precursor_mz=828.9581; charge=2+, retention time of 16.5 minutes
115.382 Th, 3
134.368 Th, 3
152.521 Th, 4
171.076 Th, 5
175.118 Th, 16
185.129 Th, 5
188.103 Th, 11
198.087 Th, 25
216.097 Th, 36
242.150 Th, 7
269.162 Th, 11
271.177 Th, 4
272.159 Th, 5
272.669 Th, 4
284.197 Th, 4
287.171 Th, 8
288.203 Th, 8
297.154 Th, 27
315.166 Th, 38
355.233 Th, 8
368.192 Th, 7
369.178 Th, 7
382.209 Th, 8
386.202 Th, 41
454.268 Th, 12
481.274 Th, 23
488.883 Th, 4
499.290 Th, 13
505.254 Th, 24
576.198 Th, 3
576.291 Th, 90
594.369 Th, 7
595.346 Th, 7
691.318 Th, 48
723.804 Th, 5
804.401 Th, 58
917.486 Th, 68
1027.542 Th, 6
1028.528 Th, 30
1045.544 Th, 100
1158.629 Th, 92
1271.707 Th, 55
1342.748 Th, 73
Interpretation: NTVALLQLLDAGC(cam)LR
Match confidence: 99%
Close rivals: none
Calculated mass: 1655.9029 Da; Share of listed intensity explained: 90%; Bonds covered: 12 of 14; Precursor neutral mass: 1655.902 Da
Labelled peaks: 1045.54 y9; 1158.63 y10; 576.29 y5; 1342.75 y12; 917.49 y8; 804.40 y7; 1271.71 y11; 691.32 y6; 386.20 b4; 315.17 b3; 216.10 b2; 297.15 b3-H2O; 198.09 b2-H2O; 505.25 y4; 481.27 b5-H2O; 175.12 y1; 499.29 b5; 188.10 a2; 355.23 internal-LLQ; 288.20 y2; 287.17 a3; 369.18 b4-NH3; 242.15 internal-LQ; 368.19 b4-H2O; 595.35 b6-NH3; 1027.54 y9-H2O; 272.16 internal-TVA; 185.13 internal-AL; 271.18 y2-NH3; 284.20 internal-VAL

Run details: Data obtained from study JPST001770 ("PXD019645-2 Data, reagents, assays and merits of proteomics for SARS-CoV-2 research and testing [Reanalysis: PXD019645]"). The digest was prepared with trypsin. Instrument = Orbitrap Fusion Lumos.